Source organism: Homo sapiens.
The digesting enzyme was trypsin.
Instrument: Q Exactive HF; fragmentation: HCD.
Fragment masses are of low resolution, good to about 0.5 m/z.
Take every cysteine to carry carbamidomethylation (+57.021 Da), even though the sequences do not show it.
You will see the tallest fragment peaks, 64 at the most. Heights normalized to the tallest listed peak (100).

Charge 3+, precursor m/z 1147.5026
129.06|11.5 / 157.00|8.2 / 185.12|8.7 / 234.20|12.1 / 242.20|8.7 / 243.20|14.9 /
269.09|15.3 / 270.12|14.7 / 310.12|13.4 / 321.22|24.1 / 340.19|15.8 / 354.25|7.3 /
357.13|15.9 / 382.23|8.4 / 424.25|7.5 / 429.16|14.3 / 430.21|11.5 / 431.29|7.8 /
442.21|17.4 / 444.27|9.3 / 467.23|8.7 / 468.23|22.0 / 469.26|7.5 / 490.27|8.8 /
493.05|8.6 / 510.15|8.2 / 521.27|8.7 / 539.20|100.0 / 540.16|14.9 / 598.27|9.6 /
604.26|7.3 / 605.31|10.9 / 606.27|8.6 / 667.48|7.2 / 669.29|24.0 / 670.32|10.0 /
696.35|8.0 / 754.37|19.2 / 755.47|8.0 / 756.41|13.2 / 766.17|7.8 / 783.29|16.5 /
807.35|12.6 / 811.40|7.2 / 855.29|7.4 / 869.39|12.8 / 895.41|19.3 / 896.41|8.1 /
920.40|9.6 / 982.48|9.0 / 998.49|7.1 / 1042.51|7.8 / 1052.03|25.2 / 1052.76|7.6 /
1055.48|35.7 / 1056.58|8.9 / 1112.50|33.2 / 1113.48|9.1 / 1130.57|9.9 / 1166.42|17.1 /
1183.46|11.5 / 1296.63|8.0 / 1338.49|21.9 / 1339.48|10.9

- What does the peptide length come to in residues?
  35 residues in total.

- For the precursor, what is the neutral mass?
  3439.486 Da, which is the difference m/z − 1.00728 multiplied by 3.

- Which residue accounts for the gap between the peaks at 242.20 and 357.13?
  With a residue mass of 115.03, aspartate (D) matches the gap of 114.93.

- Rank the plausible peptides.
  {"SPGDSPGGKEEAPEPPDGGDPGNLQGEDSQAFSSK": "99%"}

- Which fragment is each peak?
  y1-H2O: 129.06
a2: 157.00
b2: 185.12
y2: 234.20
b3: 242.20
y3: 321.22
b4: 357.13
b5: 444.27
y4: 468.23
y4 13C: 469.26
y5-H2O or b11²⁺: 521.27
y5: 539.20
y5 13C: 540.16
b7: 598.27
b13²⁺: 605.31
y6: 667.48
y7: 754.37
y7 13C: 755.47
b9: 783.29
y8: 869.39
b10-NH3: 895.41
b10-NH3 13C: 896.41
y9: 998.49
y21²⁺: 1052.03
y10: 1055.48
y10 13C: 1056.58
b12: 1112.50
b12 13C: 1113.48
y11: 1183.46
y12: 1296.63
b14: 1338.49
b14 13C: 1339.48

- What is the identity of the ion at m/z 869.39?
  The signal at m/z 869.39 is annotated y8: the last 8 residues (DSQAFSSK), charge 1+.

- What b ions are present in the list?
  b2, b3, b4, b5, b7, b9, b12, b13 and b14.

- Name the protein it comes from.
  Transforming acidic coiled-coil-containing protein 2 (TACC2, O95359), residues 571 to 605.